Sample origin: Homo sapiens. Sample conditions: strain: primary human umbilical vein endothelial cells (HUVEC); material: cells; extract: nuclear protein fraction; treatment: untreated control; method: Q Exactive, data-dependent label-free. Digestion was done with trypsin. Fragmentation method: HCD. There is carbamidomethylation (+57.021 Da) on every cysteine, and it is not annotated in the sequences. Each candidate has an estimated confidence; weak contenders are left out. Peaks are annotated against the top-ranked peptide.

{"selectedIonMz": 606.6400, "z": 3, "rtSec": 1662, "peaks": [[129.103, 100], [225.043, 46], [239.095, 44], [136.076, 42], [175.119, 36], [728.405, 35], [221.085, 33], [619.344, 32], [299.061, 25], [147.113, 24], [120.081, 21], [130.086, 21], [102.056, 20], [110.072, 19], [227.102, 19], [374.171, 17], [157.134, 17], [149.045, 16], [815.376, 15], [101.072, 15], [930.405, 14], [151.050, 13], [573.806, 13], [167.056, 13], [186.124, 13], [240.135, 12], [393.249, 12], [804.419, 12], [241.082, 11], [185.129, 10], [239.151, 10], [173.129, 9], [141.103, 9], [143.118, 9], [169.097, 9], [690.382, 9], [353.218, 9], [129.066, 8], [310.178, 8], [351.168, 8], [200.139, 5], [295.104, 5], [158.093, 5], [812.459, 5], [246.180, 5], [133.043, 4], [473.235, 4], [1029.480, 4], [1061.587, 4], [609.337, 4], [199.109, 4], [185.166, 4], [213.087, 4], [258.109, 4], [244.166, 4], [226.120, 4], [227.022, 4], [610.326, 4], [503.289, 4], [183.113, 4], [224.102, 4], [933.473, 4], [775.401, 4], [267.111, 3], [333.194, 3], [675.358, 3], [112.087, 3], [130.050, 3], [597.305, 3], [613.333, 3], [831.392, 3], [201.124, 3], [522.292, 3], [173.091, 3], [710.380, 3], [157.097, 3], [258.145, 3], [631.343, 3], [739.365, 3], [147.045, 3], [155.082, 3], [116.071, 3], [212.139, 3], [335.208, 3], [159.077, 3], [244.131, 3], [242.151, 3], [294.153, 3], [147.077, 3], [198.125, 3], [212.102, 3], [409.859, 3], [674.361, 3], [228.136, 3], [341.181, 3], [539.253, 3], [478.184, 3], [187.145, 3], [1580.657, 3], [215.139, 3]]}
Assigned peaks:
147.113  y1
246.180  y2
393.249  y3
522.292  y4
619.344  y5
310.178  y5^2
690.382  y6
804.419  y7
933.473  y8
129.103  y1-H2O
130.086  y1-NH3
239.151  b2-H2O
240.135  b2-NH3
120.081  b2-H2O^2
353.218  b3-NH3
609.337  b5-H2O
739.365  b6-NH3
101.072  a1
374.171  int PEF
102.056  immonium E
Proposed peptides:
#1 QKLQEEQENAPEFVK isolated at M+1	0.90
Elemental formula: C79H125N21O28; Calculated mass: 1815.9003 Da; Cleavages seen: 8 of 14; Taxon: Homo sapiens; Precursor neutral mass: 1816.898 Da (M+1 peak); Stretches of unproven order: Q1-Q7